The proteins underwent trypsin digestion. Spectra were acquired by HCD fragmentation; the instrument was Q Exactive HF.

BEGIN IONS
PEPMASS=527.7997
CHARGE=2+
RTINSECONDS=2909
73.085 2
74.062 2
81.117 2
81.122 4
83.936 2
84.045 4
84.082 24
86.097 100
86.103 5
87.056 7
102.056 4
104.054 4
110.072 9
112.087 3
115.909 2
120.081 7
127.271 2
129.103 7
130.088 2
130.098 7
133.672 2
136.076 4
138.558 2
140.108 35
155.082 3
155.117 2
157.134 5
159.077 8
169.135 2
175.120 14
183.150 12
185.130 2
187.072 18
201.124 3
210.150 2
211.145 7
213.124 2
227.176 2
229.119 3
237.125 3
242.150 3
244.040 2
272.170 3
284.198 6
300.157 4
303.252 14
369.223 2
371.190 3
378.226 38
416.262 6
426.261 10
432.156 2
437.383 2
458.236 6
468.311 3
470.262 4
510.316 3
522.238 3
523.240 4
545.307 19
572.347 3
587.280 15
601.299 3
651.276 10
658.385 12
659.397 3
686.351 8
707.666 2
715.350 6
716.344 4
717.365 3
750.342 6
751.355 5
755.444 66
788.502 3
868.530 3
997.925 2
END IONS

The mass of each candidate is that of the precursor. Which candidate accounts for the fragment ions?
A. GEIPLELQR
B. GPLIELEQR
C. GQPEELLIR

Answer: A

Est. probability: 99%
Ion assignments: 175.12 (y1), 416.26 (y3), 545.31 (y4), 658.39 (y5), 755.44 (y6), 378.23 (y6++), 868.53 (y7), 187.07 (b2), 300.16 (b3), 369.22 (y6-H2O++), 159.08 (a2), 183.15 (int. IP-CO), 211.15 (int. IP), 242.15 (int. LQ), 84.05 (Imm-E-H2O), 86.10 (Imm-L/I), 102.06 (Imm-E), 112.09 (Imm-R-NH3)